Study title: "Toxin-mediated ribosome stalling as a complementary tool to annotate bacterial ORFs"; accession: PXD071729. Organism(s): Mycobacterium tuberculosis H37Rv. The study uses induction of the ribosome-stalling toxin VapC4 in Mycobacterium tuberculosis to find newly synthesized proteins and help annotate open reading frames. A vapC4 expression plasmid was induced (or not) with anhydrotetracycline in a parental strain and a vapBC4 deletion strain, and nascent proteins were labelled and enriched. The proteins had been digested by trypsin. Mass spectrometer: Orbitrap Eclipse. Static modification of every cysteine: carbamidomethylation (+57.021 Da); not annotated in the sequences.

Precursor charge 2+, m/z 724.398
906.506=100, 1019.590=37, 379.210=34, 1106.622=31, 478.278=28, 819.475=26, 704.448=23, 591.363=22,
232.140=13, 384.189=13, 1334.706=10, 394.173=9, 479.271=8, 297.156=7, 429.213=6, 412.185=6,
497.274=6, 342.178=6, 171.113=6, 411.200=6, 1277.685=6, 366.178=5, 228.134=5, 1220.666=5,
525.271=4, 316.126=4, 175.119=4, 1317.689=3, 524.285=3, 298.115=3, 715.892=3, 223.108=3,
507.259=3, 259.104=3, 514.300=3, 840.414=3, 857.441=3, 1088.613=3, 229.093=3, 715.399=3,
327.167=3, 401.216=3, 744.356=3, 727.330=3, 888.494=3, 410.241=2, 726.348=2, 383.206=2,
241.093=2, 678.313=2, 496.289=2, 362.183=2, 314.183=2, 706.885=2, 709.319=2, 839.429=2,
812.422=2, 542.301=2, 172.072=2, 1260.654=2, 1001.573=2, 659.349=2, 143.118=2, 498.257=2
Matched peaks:
ion	m/z
y1	175.119
y2	232.140
y3	379.210
y4	478.278
y5	591.363
y6	704.448
y7	819.475
y7++	410.241
y8	906.506
y9	1019.590
y10	1106.622
y11	1220.666
y12	1277.685
y13	1334.706
b2	171.113
b3	228.134
b4	342.178
b5	429.213
b8	744.356
b9	857.441
y3-NH3	362.183
y8-H2O	888.494
y9-H2O	1001.573
y10-H2O	1088.613
y12-NH3	1260.654
y13-NH3	1317.689
y13-NH3++	659.349
b5-H2O	411.200
b5-NH3	412.185
b6-H2O	524.285
b6-NH3	525.271
b8-H2O	726.348
b8-NH3	727.330
b9-H2O	839.429
b9-NH3	840.414
a2	143.118
a4	314.183
a5	401.216
parent-H2O++	715.399
parent-NH3++	715.892
int. GN	172.072
int. GGN	229.093
int. GNS-H2O	241.093
int. GNS	259.104
int. GGNS	316.126
Proposed sequence: LGGNSLSDLLVFGR
Estimated confidence: almost certain
Modifications: none; Theoretical neutral mass: 1446.7831 Da; Cleavages seen: 13 of 13; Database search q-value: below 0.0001; Species: Mycobacterium tuberculosis; Precursor neutral mass: 1446.781 Da